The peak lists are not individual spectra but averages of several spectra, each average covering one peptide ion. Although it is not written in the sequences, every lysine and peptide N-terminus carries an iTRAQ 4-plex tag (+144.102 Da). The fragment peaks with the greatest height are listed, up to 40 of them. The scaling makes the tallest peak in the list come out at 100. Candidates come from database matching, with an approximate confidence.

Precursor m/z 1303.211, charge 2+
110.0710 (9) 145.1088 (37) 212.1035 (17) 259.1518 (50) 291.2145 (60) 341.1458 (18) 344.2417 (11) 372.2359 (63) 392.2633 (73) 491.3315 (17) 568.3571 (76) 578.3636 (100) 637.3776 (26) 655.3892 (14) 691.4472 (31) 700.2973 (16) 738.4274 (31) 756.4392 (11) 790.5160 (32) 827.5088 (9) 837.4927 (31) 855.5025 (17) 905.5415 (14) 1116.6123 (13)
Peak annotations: 291.2145 y1 +K, 392.2633 y2 +T, 491.3315 y3 +V, 578.3636 y4 +S, 691.4472 y5 +I, 790.5160 y6 +V, 905.5415 y7 +D, 259.1518 b1 +N, 372.2359 b2 +L, 568.3571 b4 +PV, 655.3892 b5 +S, 756.4392 b6 +T, 855.5025 b7 +V, 1116.6123 b9 +FN, 637.3776 b5-H2O, 738.4274 b6-H2O, 837.4927 b7-H2O, 344.2417 a2, 827.5088 a7, 212.1035 NP internal, 341.1458 PNE internal, 700.2973 PNEMID internal, 145.1088 intact tag
ID: NLPVSTVFNPNEMIDVISVTK - 0.99
Elemental formula: C111[13C]6H193N27[15N]2O35S | Calculated mass: 2604.4077 Da | Matched intensity: 99% | Bond coverage: 14 of 20 | Residues the ladder does not order: P3-V4, F8-N9, P10-I14

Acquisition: Species: Plasmodium falciparum. Fragmentation was carried out by HCD.